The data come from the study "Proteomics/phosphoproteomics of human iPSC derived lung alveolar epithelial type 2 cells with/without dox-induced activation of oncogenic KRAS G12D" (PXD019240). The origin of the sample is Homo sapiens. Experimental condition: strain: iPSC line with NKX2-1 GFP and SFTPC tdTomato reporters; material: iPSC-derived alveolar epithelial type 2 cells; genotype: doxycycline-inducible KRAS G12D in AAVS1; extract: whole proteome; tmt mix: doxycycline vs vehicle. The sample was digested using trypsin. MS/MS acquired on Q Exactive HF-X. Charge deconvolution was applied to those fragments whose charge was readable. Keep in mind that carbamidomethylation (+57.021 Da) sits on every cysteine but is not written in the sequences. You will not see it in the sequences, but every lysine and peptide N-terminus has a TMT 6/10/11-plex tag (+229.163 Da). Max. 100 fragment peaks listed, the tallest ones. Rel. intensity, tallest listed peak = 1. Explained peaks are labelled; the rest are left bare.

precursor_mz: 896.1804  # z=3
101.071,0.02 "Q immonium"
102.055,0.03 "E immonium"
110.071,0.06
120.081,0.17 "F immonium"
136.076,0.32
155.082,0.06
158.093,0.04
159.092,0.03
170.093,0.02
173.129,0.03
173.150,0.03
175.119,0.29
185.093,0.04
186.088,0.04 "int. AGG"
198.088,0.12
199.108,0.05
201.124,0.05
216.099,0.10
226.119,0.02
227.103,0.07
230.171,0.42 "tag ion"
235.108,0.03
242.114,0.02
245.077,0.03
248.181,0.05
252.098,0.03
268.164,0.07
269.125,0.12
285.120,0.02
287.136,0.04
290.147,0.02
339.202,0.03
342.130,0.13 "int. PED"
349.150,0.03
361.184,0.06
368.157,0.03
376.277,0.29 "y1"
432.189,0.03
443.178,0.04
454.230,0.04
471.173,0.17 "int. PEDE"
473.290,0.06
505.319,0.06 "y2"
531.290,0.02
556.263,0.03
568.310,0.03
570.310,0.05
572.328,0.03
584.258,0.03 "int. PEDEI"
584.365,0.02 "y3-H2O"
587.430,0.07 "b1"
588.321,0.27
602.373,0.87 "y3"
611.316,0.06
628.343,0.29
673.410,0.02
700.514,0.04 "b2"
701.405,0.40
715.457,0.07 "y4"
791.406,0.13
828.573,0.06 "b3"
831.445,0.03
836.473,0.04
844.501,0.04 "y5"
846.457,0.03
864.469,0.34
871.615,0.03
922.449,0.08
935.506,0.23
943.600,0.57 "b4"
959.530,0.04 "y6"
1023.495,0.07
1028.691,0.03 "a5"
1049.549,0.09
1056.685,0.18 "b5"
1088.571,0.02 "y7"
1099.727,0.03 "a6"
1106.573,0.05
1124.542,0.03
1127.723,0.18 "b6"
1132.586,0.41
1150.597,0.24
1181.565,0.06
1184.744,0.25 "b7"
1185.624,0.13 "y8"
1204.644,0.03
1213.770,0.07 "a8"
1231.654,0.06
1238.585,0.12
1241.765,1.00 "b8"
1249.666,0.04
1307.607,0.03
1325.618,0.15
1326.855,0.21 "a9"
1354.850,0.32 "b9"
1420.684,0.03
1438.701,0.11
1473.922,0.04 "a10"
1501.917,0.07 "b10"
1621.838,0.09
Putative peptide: KLQDLAGGIFPEDEIPEK
Certainty: 99%
Mods: only the fixed ones; Monoisotopic mass: 2685.5198 Da; Error: -0.1 ppm; Backbone bonds with an ion: 17 of 17; Protein's organism: Homo sapiens